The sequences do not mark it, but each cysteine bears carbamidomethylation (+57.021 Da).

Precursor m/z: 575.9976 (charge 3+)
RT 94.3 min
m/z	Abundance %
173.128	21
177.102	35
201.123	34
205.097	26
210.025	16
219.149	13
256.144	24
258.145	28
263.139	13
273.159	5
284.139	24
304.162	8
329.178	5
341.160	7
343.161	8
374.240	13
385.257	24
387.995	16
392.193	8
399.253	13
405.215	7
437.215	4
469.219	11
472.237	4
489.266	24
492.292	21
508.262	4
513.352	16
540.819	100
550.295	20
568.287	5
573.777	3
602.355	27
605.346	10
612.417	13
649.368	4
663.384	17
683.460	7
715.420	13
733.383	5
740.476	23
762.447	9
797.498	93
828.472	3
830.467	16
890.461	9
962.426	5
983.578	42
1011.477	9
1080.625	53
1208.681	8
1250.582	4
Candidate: GFISLGAPWGGAVKPIR
How sure: good, 85%
Could also be: GFISLGAPWGGAVKPLR [speculative, 10%]
Mods: none
Formula: C82H128N22O19
Precursor mass error: -0.9 ppm
Explained intensity: 68%
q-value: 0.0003
Identified fragments, assuming the first:
  540.819 y10^2
  797.498 y8
  1080.625 y10
  983.578 y9
  177.102 a2
  201.123 internal IS
  258.145 internal SLG
  205.097 b2
  385.257 y3
  256.144 internal PW-CO
  284.139 internal PW
  740.476 y7
  173.128 internal IS-CO
  492.292 y9^2
  513.352 y4
  612.417 y5
  399.253 y8^2
  469.219 internal PWGGA
  1208.681 y12
  341.160 internal PWG
  683.460 y6
  405.215 b4
  568.287 internal PWGGAV

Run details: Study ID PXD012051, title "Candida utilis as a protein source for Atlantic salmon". Sample: Salmo salar. Sample conditions: material: blood plasma. Enzyme used for proteolysis: trypsin. Instrument used: Q Exactive.